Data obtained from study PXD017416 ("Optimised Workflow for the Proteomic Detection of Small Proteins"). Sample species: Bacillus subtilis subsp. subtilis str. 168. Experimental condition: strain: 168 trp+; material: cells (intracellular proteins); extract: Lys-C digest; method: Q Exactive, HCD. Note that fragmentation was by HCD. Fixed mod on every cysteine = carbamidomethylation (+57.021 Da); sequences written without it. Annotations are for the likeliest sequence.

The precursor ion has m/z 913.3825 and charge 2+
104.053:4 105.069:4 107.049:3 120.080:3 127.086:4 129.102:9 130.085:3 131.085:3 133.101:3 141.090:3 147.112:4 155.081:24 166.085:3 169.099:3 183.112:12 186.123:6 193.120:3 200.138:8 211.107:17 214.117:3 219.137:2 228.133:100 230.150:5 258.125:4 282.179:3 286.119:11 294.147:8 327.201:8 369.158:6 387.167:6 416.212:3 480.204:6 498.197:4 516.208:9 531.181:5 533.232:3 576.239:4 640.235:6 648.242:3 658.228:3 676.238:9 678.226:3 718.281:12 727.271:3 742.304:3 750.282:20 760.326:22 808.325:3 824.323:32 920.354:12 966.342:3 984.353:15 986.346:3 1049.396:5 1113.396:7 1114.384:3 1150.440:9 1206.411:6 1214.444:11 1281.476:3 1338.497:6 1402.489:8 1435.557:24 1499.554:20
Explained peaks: 147.11 y1 +K; 294.15 y2 +M(+15.99); 640.24 y5 +CGE; 727.27 y6 +S; 824.32 y7 +P; 984.35 y8 +C; 1113.40 y9 +E; 1214.44 y10 +T; 1499.55 y13 +PGM; 750.28 y13(2+); 228.13 b2 +LN; 327.20 b3 +V; 129.10 y1-18; 130.09 y1-17; 230.15 y2-64; 416.21 y4-64; 576.24 y5-64; 760.33 y7-64; 920.35 y8-64; 966.34 y8-18; 1049.40 y9-64; 1150.44 y10-64; 1281.48 y11-64; 1338.50 y12-64; 1435.56 y13-64; 718.28 y13-64(2+); 211.11 b2-17; 200.14 a2; 127.09 internal PG-28; 155.08 internal PG; 186.12 internal NV-28; 214.12 internal NV; 286.12 internal PGM; 387.17 internal PGMT; 516.21 internal PGMTE; 531.18 internal PSCGE; 676.24 internal PGMTEC; 104.05 imm. M
Possible peptides: {"LNVPGMTECPSCGEM(+15.99)K": "99%"}
Formula: C72H120N20O27S4 | Calculated monoisotopic mass: 1824.7515 Da | Bonds covered: 10 of 15 | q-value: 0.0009 | From protein: Large ribosomal subunit protein bL32 (rpmF, O34687) | Location: 22-37 | Organism: Bacillus subtilis | Order not shown by the fragments: L1-N2, P4-M6, C12-E14